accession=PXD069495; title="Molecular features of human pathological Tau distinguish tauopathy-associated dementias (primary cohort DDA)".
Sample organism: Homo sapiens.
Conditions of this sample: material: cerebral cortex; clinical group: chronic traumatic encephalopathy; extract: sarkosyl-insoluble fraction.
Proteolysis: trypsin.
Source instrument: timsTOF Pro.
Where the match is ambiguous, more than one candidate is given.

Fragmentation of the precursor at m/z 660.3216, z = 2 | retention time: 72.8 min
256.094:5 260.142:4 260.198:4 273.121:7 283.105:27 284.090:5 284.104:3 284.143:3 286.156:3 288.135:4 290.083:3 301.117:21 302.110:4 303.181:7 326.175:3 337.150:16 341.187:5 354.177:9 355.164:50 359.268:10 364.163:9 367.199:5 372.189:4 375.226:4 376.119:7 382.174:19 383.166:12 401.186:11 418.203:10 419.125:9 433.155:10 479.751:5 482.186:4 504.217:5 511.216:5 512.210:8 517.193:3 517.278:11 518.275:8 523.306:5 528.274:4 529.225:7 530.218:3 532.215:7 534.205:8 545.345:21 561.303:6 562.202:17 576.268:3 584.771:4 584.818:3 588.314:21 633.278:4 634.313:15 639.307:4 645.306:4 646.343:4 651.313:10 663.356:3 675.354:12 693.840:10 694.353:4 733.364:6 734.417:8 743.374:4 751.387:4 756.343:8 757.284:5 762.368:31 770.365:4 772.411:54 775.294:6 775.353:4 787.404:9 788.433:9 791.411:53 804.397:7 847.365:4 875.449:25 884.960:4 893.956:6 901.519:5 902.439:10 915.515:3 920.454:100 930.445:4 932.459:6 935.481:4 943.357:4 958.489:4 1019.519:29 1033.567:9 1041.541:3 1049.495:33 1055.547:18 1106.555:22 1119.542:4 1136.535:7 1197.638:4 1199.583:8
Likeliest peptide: C[+71.0371]N[+0.9840]EIINWLDK (prob. 75%)
Labelled peaks:
375.23  y3
561.30  y4
675.35  y5
788.43  y6
901.52  y7
290.08  b2
419.13  b3
532.22  b4
504.22  a4
651.31  precursor-18^2